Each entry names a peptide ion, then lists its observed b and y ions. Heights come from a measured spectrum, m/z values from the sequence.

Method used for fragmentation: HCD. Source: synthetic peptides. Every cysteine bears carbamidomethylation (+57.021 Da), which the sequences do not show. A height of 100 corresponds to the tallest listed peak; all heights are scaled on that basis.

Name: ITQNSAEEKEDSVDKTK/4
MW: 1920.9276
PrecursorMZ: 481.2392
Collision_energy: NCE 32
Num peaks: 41
147.113 13 y1+
188.631 3 y3++
215.139 33 b2+
246.145 3 y4++
248.160 31 y2+
295.679 4 y5++
339.195 11 y6++
343.198 3 b3+
376.255 30 y3+
393.535 2 y10+++
396.709 4 y7++
457.241 4 b4+
461.230 5 y8++
489.239 7 y13+++
491.282 52 y4+
525.277 19 y9++
527.253 6 y14+++
544.273 5 b5+
558.932 12 b15+++
569.939 4 y15+++
589.799 26 y10++
590.351 8 y5+
592.615 5 b16+++
603.622 13 y16+++
623.283 1 b11++
654.320 34 y11++
666.799 1 b12++
677.383 26 y6+
689.838 42 y12++
733.354 55 y13++
773.847 2 b14++
790.376 100 y14++
792.410 25 y7+
837.894 5 b15++
854.405 4 y15++
921.452 22 y8+
1049.547 8 y9+
1178.590 5 y10+
1307.633 2 y11+
1332.591 2 b12+
1378.670 1 y12+

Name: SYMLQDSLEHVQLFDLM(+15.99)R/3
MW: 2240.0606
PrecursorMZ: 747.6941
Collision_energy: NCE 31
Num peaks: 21
175.119 12 y1+
251.103 100 b2+
322.154 2 y2+
382.143 33 b3+
435.238 14 y3+
495.227 4 b4+
550.265 9 y4+
587.805 8 y9++
652.327 2 y10++
697.334 11 y5+
708.869 4 y11++
752.385 14 y12++
809.898 13 y13++
810.418 41 y6+
873.928 12 y14++
930.470 16 y15++
938.476 17 y7+
995.990 8 y16++
1037.545 11 y8+
1174.604 9 y9+
1303.646 4 y10+

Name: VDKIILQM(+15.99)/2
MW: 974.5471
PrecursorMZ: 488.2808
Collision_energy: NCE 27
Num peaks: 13
166.053 100 y1+
215.103 11 b2+
294.112 25 y2+
343.198 15 b3+
407.196 32 y3+
456.282 44 b4+
520.280 5 y4+
569.366 49 b5+
633.364 3 y5+
682.450 30 b6+
761.459 20 y6+
810.508 20 b7+
876.486 31 y7+

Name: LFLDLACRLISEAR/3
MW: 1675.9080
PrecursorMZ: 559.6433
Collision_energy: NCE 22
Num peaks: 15
261.160 23 b2+
374.244 3 b3+
462.231 7 y4+
489.271 3 b4+
495.266 2 b8++
502.769 4 y8++
538.287 10 y9++
551.807 4 b9++
575.315 2 y5+
594.830 9 y10++
602.355 1 b5+
608.350 2 b10++
652.343 26 y11++
708.885 100 y12++
782.419 15 y13++

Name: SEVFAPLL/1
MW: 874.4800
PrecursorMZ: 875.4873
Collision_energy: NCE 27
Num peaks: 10
217.082 10 b2+
245.186 6 y2+
316.150 26 b3+
342.239 100 y3+
413.276 18 y4+
463.219 14 b4+
534.256 17 b5+
560.344 2 y5+
631.309 4 b6+
744.393 2 b7+

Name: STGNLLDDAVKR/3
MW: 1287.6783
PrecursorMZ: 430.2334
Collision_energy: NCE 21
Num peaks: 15
189.087 16 b2+
237.163 1 y4++
294.677 3 y5++
352.190 4 y6++
360.151 1 b4+
408.732 13 y7++
465.274 10 y8++
473.235 1 b5+
473.319 2 y4+
522.296 8 y9++
550.807 100 y10++
588.346 2 y5+
601.330 10 y11++
703.373 8 y6+
816.457 5 y7+

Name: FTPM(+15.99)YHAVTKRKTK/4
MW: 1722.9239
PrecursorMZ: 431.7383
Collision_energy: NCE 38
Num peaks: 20
147.113 33 y1+
248.160 19 y2+
249.123 44 b2+
330.729 4 y5++
356.893 15 y9+++
376.255 10 y3+
381.253 15 y6++
430.787 15 y7++
460.259 2 y11+++
466.306 35 y8++
492.610 33 y12+++
532.357 25 y4+
534.835 100 y9++
616.367 56 y10++
660.452 23 y5+
689.885 27 y11++
761.499 90 y6+
860.568 60 y7+
931.605 75 y8+
1068.664 10 y9+

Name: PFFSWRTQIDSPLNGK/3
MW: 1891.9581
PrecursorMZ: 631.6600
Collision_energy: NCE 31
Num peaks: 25
147.113 40 y1+
204.134 57 y2+
245.128 62 b2+
264.661 1 y5++
318.177 18 y3+
392.197 8 b3+
411.208 3 b6++
431.261 5 y4+
479.229 8 b4+
525.761 8 b8++
528.314 15 y5+
582.303 3 b9++
615.346 30 y6+
639.817 7 b10++
683.333 9 b11++
707.875 11 y12++
730.373 8 y7+
751.392 42 y13++
788.401 2 b13++
824.926 100 y14++
843.457 6 y8+
898.460 51 y15++
1050.516 5 b8+
1278.627 4 b10+
1365.659 3 b11+

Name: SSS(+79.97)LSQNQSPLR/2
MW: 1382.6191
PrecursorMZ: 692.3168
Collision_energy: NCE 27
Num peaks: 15
175.071 8 b2+
175.119 13 y1+
342.070 10 b3+
385.256 47 y3+
465.244 4 y8++
472.288 47 y4+
521.786 6 y9++
542.186 3 b5+
600.346 21 y5+
605.285 4 y10++
714.389 49 y6+
842.448 38 y7+
929.480 100 y8+
1042.564 19 y9+
1209.562 4 y10+

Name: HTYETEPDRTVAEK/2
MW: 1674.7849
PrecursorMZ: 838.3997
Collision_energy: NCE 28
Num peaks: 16
147.113 5 y1+
239.114 100 b2+
347.193 13 y3+
531.220 9 b4+
700.826 7 b12++
703.410 13 y6+
719.346 12 y12++
761.310 23 b6+
765.347 47 b13++
769.870 41 y13++
915.489 51 y8+
1044.532 9 y9+
1145.580 29 y10+
1274.622 7 y11+
1437.686 74 y12+
1538.733 12 y13+

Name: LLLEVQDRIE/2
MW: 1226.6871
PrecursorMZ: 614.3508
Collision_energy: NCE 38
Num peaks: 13
148.060 3 y1+
227.175 90 b2+
261.145 3 y2+
340.259 6 b3+
417.246 37 y3+
469.302 4 b4+
532.273 17 y4+
660.331 47 y5+
759.400 82 y6+
888.442 69 y7+
967.557 2 b8+
1001.526 100 y8+
1114.610 14 y9+